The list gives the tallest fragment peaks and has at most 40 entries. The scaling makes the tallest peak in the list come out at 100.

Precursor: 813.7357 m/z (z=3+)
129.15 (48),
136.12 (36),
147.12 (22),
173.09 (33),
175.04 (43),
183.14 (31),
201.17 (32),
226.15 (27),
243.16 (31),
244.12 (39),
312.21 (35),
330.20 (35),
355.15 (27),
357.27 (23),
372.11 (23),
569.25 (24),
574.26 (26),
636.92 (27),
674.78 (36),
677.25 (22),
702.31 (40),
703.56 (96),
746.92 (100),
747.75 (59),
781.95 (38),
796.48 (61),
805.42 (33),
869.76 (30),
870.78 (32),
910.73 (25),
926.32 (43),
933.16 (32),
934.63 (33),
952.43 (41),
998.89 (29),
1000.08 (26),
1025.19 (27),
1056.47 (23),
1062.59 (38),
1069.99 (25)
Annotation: [(173.09, "a2"), (175.04, "y1"), (201.17, "b2"), (330.20, "b3"), (569.25, "y10^2+"), (574.26, "y5"), (674.78, "y12^2+"), (702.31, "y6"), (703.56, "y13^2+"), (746.92, "y14^2+"), (796.48, "y15^2+"), (869.76, "b16^2+ or y16^2+"), (934.63, "y17^2+"), (952.43, "y8"), (998.89, "y18^2+")]
Best hit: LSELEEFVSGPNNAHIQQVGDR
Estimated probability: 99%
Alternative assignments: none found
Calculated monoisotopic mass: 2438.1826 Da | Matched intensity: 45% | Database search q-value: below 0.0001 | Measured neutral mass: 2438.185 Da

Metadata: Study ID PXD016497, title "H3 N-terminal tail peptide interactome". Sample origin: Xenopus laevis. Conditions of this sample: material: egg extract; extract: biotinylated H3.3 N-terminal tail peptide pull-down, streptavidin beads. Protein digestion was performed with trypsin. The peptide ions were fragmented by HCD; the mass spectrometer was Orbitrap Fusion. Fragment tolerance: 0.5 m/z.